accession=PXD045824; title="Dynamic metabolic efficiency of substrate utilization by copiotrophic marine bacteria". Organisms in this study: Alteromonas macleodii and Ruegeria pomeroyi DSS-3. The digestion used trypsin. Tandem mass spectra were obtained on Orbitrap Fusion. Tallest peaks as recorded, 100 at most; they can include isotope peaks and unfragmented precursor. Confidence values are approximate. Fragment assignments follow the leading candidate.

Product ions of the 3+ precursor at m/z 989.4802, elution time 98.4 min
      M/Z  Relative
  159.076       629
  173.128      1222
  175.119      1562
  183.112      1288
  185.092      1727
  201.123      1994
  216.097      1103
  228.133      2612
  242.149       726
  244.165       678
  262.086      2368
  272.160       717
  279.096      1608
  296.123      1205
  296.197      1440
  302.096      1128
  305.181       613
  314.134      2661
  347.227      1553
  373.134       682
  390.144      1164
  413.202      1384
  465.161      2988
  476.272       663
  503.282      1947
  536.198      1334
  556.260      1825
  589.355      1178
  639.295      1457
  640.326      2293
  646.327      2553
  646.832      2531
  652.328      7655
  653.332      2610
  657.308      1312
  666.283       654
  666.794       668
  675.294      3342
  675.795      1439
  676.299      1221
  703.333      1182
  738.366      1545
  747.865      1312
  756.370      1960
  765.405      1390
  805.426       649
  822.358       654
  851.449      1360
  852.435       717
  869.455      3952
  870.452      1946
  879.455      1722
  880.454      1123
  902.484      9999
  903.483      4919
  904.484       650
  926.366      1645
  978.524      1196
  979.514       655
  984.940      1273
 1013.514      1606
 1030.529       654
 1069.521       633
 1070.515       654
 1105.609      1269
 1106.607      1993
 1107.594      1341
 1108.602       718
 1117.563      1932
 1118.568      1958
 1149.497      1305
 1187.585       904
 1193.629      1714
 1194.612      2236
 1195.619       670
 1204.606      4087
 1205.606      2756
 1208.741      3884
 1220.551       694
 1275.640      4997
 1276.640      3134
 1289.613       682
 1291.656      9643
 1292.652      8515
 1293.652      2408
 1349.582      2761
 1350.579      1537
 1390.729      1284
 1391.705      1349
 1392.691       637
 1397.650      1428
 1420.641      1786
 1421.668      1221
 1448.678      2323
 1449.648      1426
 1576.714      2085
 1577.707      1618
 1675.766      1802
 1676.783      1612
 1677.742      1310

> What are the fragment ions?
305.181 y3 +GTK | 652.328 y6 +PSY | 765.405 y7 +L | 879.455 y8 +N | 978.524 y9 +V | 1194.612 y11 +SE | 1291.656 y12 +P | 646.327 y12²⁺ | 1390.729 y13 +V | 262.086 b2 +TC(+57.02) | 390.144 b3 +Q | 1149.497 b10 | 1220.551 b11 +A | 1349.582 b12 +E | 675.294 b12²⁺ | 1576.714 b14 +VQ | 1675.766 b15 +V | 666.283 b12-H2O²⁺ | 296.123 internal-PSE-H2O | 314.134 internal-PSE | 413.202 internal-VPSE | 640.326 internal-PSEVNL | 646.832 y12²⁺+i | 653.332 y6+i | 675.795 b12²⁺+i | 676.299 b12²⁺+2i | 880.454 y8+i | 1195.619 y11+i | 1292.652 y12+i | 1293.652 y12+2i | 1350.579 b12+i | 1577.707 b14+i | 1676.783 b15+i

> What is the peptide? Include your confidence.
TC(+57.02)QLSSSHFTAEVQVPSEVNLPSYGTK (99%)
Further peaks fit a co-eluting peptide: VTIGC(+57.02)GPAIYDADASTVASSQPSELETVK [z=3] - 201.123 b2 | 347.227 y3 | 476.272 y4 | 589.355 y5 | 756.370 b8 | 805.426 y7 | 869.455 b9 | 902.484 y8 | 1204.606 y11 | 1275.640 y12